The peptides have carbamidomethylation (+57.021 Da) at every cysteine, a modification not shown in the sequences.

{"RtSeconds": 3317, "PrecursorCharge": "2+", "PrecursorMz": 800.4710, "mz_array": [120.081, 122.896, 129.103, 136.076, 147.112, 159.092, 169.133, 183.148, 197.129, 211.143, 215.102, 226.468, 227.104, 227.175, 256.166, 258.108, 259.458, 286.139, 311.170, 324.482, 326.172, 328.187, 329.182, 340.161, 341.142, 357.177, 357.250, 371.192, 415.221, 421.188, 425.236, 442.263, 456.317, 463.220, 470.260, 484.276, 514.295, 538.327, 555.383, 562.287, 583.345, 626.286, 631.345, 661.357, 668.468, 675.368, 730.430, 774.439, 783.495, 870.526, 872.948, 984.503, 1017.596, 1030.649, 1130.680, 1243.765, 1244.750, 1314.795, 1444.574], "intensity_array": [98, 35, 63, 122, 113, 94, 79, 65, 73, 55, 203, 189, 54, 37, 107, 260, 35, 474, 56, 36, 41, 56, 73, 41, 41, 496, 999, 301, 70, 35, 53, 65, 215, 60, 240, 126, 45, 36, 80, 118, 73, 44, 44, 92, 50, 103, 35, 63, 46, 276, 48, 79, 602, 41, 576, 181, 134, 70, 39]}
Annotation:
120.081  immonium F
129.103  y_1-H2O
147.112  y_1
169.133  int VP-CO
183.148  int PL-CO
197.129  int VP
211.143  int PL
215.102  b_2
227.175  int IL
256.166  int AAI
258.108  int DAA
286.139  b_3
328.187  int DIV
329.182  a_4
357.177  b_4
357.250  y_3
371.192  int DAAI
415.221  int SDIV
442.263  a_5
456.317  y_4
463.220  int LFSD
470.260  b_5
555.383  y_5
583.345  b_6
668.468  y_6
783.495  y_7
870.526  y_8
1017.596  y_9
1130.680  y_10
1243.765  y_11
1314.795  y_12
Putative IDs:
  VDAAILFSDIVVPLK - 0.99
PTMs: none; Molecular formula: C76H126N16O21; Theoretical neutral mass: 1598.9283 Da; Precursor error: -0.6 ppm; Bond coverage: 12 of 14; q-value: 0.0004; Residues the ladder does not order: V1-D2, P13-L14

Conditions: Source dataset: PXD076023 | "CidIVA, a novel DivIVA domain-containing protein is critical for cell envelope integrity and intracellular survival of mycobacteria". Sample conditions: organism: Mycobacterium smegmatis; material: cell lysate immunoprecipitate; treatment: anti-FLAG pull-down; time: 12 h growth. The protease used was trypsin. Fragmentation was carried out by HCD, with orbitrap as the instrument.